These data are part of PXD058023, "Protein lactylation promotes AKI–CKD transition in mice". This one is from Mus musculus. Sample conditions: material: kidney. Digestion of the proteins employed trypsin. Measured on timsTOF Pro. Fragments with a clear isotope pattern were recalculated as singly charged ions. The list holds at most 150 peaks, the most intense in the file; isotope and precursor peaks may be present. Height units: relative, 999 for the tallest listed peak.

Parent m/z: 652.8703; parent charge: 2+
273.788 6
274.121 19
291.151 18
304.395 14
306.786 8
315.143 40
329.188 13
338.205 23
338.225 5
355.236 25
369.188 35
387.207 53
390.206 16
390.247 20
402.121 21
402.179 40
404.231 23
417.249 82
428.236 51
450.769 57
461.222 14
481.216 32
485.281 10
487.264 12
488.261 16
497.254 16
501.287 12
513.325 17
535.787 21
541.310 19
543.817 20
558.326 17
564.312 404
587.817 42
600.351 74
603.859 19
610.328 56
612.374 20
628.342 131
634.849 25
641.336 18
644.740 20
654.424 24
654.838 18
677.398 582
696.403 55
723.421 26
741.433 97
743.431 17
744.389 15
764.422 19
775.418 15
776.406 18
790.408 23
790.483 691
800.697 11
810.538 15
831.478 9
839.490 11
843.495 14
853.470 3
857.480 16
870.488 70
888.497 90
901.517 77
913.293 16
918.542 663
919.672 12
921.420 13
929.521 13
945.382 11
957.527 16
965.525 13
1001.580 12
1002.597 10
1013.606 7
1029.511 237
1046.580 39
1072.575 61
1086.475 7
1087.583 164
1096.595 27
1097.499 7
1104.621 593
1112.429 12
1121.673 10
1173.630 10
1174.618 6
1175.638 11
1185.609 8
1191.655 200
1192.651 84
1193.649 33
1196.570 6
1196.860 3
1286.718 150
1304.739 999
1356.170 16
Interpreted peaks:
- y3, 417.249
- y4, 564.312
- y5, 677.398
- y6, 790.483
- y7, 918.542
- y8, 1104.621
- y9, 1191.655
- b3, 387.207
- b5, 628.342
- b6, 741.433
- b7, 888.497
- b8, 1001.580
- y7-NH3, 901.517
- y7-H2O 2+, 450.769
- y8-NH3, 1087.583
- y8-H2O 2+, 543.817
- y9-H2O, 1173.630
- y9-NH3, 1174.618
- y9-NH3 2+, 587.817
- b3-H2O, 369.188
- b4-H2O, 497.254
- b5-H2O, 610.328
- b6-H2O, 723.421
- b7-H2O, 870.488
- a5, 600.351
- precursor, 1304.739
- internal SW, 274.121
- internal WQ, 315.143
- internal QLL, 355.236
- internal SWQ, 402.179
- internal WQLL, 541.310
- y9 isotope, 1192.651
- y9 2nd isotope, 1193.649
Candidate peptides:
1) ISWQLLFLER (high)
PTMs: none | Monoisotopic mass: 1303.7289 Da | Intensity explained: 79% | Bond coverage: 8 of 9 | Source protein: F-box only protein 50 (Nccrp1, G3X9C2) | Position in protein: 81-90 | Observed mass: 1303.726 Da | Order taken from the database: E9-R10